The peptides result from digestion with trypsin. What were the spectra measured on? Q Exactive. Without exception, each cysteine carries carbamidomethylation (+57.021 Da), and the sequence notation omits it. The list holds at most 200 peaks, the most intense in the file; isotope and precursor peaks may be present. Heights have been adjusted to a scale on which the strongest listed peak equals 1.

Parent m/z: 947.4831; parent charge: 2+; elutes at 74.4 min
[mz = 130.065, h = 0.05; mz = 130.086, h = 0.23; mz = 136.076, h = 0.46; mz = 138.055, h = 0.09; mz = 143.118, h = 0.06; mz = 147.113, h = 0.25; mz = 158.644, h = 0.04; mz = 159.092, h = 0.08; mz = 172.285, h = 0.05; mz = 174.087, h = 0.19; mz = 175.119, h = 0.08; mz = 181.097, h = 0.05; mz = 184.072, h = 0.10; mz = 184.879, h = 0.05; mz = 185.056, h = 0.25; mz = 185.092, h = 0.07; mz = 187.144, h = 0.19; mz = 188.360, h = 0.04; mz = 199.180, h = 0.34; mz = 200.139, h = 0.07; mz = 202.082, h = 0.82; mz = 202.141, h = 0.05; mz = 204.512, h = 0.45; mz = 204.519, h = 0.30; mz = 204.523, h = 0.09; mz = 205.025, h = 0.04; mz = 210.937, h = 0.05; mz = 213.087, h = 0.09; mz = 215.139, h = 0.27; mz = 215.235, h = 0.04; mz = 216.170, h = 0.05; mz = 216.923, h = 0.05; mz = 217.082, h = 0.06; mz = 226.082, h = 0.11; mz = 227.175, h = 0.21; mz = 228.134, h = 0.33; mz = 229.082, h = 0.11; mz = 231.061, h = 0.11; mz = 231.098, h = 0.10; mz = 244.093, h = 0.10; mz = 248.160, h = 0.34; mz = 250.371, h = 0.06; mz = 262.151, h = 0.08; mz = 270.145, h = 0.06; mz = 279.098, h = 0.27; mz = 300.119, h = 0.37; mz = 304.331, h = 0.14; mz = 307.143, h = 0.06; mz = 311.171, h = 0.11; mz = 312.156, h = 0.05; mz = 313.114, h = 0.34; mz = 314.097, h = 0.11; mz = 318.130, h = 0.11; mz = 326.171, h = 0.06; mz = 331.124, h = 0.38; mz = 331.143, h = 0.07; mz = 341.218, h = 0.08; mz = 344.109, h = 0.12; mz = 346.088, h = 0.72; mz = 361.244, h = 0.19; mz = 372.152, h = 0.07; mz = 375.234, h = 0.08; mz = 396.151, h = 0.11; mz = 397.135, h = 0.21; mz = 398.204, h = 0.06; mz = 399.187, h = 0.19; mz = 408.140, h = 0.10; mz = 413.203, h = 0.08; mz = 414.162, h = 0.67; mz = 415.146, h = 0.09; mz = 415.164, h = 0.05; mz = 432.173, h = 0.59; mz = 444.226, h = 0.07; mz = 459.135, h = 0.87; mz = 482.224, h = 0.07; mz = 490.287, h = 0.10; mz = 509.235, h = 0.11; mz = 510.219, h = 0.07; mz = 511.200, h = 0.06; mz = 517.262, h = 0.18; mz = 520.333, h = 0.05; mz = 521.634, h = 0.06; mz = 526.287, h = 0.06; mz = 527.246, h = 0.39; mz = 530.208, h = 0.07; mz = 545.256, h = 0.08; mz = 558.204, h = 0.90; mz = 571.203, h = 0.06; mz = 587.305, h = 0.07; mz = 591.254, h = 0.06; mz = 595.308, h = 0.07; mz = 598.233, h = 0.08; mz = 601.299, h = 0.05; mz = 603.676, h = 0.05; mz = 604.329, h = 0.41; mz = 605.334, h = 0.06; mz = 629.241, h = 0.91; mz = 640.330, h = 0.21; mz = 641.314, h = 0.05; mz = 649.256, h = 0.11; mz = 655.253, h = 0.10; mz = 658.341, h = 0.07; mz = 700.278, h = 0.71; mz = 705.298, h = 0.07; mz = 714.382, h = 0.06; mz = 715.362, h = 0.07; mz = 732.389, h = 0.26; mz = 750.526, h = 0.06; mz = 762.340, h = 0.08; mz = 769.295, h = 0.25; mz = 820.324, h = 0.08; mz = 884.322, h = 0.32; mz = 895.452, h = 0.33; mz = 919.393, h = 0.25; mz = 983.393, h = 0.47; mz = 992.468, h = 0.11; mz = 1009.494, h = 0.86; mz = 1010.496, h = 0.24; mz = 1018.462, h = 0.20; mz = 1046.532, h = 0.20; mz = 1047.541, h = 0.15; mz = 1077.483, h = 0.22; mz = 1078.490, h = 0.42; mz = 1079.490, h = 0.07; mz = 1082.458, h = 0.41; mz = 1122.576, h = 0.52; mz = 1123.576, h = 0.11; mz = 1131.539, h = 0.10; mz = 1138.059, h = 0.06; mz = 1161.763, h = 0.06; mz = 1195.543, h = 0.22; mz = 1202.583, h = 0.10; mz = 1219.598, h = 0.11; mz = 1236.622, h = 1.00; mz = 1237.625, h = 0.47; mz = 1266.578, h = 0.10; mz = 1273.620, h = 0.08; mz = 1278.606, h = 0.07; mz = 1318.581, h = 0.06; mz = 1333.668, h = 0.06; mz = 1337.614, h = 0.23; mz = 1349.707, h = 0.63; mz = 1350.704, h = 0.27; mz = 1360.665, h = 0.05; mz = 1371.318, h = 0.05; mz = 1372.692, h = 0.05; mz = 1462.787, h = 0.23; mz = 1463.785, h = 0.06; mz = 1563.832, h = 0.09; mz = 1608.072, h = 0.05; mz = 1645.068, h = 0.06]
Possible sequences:
1) NSETLLNINYQNELTK, probability 0.99
Chemical formula: C81H132N22O30 | Monoisotopic mass: 1892.9480 Da | Observed mass: 1892.952 Da
Fragment matches: [(1236.622, "y10"), (1009.494, "y8"), (202.082, "b2"), (414.162, "b4-H2O"), (1349.707, "y11"), (432.173, "b4"), (1122.576, "y9"), (1237.625, "y10 isotope"), (136.076, "Y immonium"), (604.329, "y5"), (527.246, "b5-H2O"), (331.124, "b3"), (300.119, "internal SET-H2O"), (313.114, "b3-H2O"), (248.160, "y2"), (199.180, "internal LL-CO"), (895.452, "y7"), (228.134, "internal LN"), (215.139, "internal TL"), (1350.704, "y11 isotope"), (732.389, "y6"), (147.113, "y1"), (185.056, "b2-NH3"), (1010.496, "y8 isotope"), (130.086, "y1-NH3"), (1462.787, "y12"), (640.330, "b6-H2O"), (227.175, "internal LL"), (361.244, "y3"), (174.087, "a2"), (187.144, "internal TL-CO"), (517.262, "a5"), (992.468, "y8-NH3"), (318.130, "internal SET"), (226.082, "internal NE-H2O"), (314.097, "b3-NH3"), (1123.576, "y9 isotope"), (1219.598, "y10-NH3"), (244.093, "internal NE"), (231.098, "internal ET"), (490.287, "y4"), (184.072, "b2-H2O"), (213.087, "internal ET-H2O"), (1563.832, "y13"), (415.146, "b4-NH3"), (341.218, "internal LLN"), (545.256, "b5"), (587.305, "y5-NH3"), (715.362, "y6-NH3"), (372.152, "internal QNE"), (658.341, "b6"), (200.139, "internal LN-CO"), (217.082, "internal SE"), (714.382, "y6-H2O"), (605.334, "y5 isotope"), (1463.785, "y12 isotope"), (641.314, "b6-NH3"), (415.164, "b4-H2O isotope")]